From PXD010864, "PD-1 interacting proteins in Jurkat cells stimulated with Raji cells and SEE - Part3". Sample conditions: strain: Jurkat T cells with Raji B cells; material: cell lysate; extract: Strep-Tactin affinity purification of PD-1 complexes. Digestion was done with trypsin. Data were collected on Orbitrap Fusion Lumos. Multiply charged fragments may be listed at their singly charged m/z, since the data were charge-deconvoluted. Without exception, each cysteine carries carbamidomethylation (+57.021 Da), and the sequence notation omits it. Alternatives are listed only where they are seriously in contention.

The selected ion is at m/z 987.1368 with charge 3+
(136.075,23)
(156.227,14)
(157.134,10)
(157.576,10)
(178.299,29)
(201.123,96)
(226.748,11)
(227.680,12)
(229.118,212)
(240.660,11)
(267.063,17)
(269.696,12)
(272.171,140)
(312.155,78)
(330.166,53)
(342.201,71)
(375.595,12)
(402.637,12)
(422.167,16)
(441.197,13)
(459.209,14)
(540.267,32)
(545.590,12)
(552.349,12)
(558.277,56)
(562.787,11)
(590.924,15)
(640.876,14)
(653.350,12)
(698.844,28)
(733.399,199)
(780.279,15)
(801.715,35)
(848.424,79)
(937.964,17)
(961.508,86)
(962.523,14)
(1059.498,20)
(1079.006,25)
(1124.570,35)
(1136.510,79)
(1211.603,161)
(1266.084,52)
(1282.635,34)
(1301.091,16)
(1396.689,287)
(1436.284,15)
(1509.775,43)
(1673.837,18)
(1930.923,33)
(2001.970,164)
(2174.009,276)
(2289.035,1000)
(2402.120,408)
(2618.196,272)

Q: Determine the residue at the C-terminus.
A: R, arginine.

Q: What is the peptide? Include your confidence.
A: VELSEIN(deam)GDAGSNYINASYIDGFKEPR
Confidence: highly likely, 90%

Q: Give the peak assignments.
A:
272.171 → y2
733.399 → y6
848.424 → y7
961.508 → y8
1124.570 → y9
562.787 → y9++
1211.603 → y10
1282.635 → y11
1396.689 → y12
698.844 → y12++
1509.775 → y13
1930.923 → y17
2001.970 → y18
2174.009 → y20
2289.035 → y21
2402.120 → y22
1266.084 → y23++
2618.196 → y24
229.118 → b2
342.201 → b3
558.277 → b5
1136.510 → y21-NH3++
1301.091 → y24-NH3++
540.267 → b5-H2O
653.350 → b6-H2O
201.123 → a2
312.155 → internal-ELS-H2O
330.166 → internal-ELS
422.167 → internal-GSNY
459.209 → internal-ELSE
136.075 → imm Y

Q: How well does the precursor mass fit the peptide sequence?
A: Calculated m/z: 987.1367; error: +0.1 ppm.